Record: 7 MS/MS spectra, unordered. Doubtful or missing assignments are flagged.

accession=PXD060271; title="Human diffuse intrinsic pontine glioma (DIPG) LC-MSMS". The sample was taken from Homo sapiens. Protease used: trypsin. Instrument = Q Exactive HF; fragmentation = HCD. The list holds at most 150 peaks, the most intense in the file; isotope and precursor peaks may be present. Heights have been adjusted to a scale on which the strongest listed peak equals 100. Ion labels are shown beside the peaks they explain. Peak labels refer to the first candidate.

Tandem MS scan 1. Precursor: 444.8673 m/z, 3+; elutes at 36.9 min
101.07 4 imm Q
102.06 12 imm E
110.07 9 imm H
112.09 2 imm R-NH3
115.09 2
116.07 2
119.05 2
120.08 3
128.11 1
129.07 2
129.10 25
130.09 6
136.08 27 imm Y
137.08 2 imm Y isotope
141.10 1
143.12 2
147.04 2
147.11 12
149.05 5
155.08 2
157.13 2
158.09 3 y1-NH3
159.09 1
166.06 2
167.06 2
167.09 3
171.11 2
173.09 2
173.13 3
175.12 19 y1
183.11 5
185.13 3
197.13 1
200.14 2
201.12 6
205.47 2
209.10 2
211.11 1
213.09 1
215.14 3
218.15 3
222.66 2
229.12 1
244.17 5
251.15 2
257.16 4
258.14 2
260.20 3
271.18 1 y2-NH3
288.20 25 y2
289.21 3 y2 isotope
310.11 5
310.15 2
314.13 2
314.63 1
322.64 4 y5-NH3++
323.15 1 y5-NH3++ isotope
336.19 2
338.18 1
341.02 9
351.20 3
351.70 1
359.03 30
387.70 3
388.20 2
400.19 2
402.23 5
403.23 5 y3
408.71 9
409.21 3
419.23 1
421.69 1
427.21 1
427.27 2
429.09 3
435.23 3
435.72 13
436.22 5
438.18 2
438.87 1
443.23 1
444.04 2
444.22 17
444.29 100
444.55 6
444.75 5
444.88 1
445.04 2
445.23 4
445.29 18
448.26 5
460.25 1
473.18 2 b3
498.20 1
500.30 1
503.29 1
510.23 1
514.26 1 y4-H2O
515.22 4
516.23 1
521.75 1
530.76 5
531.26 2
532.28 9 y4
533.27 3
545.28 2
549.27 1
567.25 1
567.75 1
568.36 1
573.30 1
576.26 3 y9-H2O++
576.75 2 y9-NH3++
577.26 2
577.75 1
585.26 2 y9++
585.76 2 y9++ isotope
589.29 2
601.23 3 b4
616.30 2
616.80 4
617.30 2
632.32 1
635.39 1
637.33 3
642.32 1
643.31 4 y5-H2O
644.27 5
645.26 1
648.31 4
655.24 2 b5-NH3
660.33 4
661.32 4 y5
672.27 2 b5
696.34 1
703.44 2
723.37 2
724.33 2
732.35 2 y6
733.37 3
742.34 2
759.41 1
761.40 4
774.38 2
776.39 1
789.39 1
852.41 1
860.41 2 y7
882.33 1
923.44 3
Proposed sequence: YDH[+57.0215]QAEEDLR
How sure: 0.55
Also possible: YD[+57.0215]HQAEEDLR [0.10]; [+57.0215]-YDHQAEEDLR [0.10]; other [0.25]
The peaks do not settle the modification site.
Observed mass: 1331.580 Da

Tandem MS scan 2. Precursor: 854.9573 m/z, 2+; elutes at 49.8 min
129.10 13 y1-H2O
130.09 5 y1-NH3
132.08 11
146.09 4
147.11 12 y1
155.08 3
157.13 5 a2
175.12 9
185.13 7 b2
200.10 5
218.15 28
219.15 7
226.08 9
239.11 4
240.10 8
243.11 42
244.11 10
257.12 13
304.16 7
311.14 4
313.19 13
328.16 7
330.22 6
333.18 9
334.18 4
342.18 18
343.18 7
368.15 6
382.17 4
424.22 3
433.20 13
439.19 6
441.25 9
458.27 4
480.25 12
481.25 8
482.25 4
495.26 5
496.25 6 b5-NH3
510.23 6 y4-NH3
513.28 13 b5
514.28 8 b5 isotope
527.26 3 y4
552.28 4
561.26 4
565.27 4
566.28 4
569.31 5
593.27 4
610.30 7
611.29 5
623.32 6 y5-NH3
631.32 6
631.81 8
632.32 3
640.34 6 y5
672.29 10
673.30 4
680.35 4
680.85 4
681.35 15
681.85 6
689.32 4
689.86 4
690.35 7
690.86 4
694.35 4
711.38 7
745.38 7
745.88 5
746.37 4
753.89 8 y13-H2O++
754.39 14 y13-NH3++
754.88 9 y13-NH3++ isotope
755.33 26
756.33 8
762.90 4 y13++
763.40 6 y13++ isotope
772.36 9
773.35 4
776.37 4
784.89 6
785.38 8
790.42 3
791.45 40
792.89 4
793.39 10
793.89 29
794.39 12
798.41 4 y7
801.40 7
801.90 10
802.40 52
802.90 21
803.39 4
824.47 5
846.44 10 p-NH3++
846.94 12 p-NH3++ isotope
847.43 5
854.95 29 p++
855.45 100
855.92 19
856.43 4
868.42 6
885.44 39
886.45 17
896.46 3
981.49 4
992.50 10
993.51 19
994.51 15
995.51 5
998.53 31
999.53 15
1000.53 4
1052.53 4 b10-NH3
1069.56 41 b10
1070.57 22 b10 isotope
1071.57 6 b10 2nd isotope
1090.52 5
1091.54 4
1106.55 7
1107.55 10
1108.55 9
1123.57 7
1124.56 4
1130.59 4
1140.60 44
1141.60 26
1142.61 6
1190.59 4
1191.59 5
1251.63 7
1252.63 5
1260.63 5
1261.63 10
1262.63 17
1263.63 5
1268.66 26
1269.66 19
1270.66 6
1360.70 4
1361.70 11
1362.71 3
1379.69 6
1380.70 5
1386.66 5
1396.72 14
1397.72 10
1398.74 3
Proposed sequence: AIRDGVIE[+57.0215]ASINHEK
How sure: 0.20
Also possible: AIRD[+57.0215]GVIEASINHEK [0.10]; other [0.70]
The peaks do not settle the modification site.
Observed mass: 1707.900 Da

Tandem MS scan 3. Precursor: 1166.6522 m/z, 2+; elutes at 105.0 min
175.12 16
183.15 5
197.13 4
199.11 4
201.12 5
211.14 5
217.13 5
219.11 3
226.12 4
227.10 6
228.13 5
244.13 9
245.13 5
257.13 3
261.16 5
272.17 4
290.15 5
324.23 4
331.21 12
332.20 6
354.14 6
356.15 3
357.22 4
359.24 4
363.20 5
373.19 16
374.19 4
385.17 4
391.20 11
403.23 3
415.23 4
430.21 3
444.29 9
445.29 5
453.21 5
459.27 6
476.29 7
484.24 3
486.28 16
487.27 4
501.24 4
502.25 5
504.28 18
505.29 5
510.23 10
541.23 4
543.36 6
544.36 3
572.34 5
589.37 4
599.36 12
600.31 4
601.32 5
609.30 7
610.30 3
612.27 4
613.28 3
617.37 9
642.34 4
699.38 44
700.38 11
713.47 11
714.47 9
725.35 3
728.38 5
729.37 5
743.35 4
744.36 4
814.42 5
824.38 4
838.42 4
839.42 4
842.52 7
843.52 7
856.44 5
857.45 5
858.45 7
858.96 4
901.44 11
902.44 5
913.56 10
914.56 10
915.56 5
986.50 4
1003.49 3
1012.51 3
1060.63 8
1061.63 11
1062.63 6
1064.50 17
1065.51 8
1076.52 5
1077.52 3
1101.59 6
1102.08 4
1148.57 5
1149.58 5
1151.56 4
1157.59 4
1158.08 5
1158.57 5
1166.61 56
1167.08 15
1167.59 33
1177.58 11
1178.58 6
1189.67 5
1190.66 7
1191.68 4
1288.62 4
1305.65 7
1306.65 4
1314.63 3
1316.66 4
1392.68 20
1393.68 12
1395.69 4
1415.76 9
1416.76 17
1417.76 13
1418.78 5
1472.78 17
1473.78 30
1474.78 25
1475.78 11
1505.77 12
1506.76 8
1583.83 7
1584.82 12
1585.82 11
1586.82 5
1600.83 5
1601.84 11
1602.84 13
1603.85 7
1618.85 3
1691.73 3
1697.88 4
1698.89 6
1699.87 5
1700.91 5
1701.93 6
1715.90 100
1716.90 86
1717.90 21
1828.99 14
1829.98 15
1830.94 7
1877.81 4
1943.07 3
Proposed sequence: unidentified
Observed mass: 2331.290 Da

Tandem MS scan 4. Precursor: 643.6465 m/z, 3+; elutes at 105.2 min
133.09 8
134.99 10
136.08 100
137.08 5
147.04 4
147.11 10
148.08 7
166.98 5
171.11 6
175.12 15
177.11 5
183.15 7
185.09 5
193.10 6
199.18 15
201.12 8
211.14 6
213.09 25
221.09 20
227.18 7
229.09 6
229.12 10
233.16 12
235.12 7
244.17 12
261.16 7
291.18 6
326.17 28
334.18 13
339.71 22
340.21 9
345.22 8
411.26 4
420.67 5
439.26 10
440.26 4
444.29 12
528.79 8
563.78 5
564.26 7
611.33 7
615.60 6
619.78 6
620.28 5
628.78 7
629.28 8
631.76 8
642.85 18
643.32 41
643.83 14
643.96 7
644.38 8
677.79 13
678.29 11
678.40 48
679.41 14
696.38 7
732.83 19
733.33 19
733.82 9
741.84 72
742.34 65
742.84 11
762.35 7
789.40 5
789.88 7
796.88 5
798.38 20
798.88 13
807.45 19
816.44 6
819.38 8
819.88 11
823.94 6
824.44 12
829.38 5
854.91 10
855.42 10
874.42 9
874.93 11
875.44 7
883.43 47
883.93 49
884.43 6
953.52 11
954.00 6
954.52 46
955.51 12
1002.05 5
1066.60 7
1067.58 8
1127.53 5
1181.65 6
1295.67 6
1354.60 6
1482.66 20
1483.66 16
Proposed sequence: unassigned
Observed mass: 1927.918 Da

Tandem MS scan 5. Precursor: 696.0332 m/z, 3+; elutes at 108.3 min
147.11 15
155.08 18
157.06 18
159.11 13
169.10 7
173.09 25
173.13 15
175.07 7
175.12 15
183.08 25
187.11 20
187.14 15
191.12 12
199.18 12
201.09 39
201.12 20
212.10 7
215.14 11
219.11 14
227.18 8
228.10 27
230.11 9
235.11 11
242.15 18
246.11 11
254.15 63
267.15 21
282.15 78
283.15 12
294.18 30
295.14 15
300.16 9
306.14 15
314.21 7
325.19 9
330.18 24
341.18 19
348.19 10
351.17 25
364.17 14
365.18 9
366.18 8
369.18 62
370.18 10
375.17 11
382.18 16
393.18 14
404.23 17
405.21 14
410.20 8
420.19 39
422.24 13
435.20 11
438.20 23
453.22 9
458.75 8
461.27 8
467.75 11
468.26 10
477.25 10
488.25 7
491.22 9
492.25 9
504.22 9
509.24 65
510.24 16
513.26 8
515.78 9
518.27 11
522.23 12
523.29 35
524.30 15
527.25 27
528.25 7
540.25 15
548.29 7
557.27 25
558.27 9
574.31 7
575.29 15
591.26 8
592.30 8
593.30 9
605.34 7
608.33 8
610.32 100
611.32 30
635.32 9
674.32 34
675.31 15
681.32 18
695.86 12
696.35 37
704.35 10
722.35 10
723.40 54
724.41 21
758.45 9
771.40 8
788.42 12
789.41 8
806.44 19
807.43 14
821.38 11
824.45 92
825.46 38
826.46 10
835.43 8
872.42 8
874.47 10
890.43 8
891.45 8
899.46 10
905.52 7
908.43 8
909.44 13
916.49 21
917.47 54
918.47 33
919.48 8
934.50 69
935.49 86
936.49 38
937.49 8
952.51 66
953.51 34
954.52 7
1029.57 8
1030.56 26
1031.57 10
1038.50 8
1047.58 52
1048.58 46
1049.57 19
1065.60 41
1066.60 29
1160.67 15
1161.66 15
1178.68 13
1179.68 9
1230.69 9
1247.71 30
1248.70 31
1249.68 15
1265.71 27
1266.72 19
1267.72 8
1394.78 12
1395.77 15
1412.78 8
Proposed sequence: no peptide assigned
Observed mass: 2085.078 Da

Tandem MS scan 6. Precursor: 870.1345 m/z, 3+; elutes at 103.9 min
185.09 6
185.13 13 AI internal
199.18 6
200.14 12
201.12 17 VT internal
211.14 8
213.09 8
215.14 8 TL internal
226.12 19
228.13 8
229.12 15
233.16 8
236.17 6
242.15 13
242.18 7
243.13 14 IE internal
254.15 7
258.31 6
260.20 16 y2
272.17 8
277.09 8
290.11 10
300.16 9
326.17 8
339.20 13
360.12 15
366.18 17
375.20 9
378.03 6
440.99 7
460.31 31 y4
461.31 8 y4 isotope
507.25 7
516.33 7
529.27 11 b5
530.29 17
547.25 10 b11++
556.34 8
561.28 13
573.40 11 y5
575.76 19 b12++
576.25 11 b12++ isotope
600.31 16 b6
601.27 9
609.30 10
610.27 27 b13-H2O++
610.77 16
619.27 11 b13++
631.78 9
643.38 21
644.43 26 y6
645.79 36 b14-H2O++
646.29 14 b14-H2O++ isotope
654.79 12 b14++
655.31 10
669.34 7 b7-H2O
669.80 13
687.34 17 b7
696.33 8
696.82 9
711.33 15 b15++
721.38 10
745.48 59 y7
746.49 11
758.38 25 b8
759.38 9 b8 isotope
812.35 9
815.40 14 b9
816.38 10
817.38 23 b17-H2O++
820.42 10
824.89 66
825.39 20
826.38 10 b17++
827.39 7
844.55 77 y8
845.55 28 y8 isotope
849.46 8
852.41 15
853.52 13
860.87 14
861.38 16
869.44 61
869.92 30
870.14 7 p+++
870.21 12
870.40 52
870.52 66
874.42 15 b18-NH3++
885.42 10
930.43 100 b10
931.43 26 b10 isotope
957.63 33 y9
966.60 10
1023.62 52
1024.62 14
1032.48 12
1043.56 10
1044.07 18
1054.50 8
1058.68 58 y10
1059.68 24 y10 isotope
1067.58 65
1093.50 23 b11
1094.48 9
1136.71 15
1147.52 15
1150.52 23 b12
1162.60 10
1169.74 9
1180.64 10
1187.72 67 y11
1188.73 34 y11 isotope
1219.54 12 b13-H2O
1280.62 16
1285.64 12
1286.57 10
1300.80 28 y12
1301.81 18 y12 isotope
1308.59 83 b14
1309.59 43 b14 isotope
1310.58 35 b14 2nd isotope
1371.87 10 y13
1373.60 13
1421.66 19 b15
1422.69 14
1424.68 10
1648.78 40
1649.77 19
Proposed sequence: RAVSDASAGDYGSAIETLVTAISLIK
How sure: 0.99
Formula: C113H190N30O40 | Theoretical neutral mass: 2607.3756 Da | Observed mass: 2607.382 Da

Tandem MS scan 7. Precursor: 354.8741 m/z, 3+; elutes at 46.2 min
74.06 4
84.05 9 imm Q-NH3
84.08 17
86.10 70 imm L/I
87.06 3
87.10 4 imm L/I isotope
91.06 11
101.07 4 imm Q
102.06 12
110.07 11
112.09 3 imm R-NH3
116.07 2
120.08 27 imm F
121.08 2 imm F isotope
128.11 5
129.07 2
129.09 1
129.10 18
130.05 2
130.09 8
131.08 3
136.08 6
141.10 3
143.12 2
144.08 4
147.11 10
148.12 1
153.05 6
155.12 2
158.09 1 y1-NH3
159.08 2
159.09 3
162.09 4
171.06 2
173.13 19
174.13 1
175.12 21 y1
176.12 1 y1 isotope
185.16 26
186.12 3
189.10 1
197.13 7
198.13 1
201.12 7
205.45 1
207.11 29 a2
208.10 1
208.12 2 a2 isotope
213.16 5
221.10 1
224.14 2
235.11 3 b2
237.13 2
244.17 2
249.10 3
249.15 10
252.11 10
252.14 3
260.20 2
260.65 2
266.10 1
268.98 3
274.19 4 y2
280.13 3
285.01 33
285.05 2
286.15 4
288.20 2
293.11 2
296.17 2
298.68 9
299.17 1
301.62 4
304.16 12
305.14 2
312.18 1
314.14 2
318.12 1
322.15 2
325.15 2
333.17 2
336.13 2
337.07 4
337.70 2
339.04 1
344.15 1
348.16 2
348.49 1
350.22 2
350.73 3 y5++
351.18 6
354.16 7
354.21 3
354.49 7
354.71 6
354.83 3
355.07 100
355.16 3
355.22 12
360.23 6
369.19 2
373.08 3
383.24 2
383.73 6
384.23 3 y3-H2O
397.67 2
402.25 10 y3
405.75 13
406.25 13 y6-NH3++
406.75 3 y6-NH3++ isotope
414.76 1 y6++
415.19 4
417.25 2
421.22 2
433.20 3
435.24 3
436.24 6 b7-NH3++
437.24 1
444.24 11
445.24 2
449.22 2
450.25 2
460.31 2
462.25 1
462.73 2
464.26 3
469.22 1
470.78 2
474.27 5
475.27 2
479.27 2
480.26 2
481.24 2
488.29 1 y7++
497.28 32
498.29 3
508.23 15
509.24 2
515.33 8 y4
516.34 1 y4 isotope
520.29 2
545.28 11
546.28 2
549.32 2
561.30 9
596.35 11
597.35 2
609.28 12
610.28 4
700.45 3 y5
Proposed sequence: SFQK[+57.0215]IQVR
How sure: 0.75
Also possible: other [0.25]
Observed mass: 1061.600 Da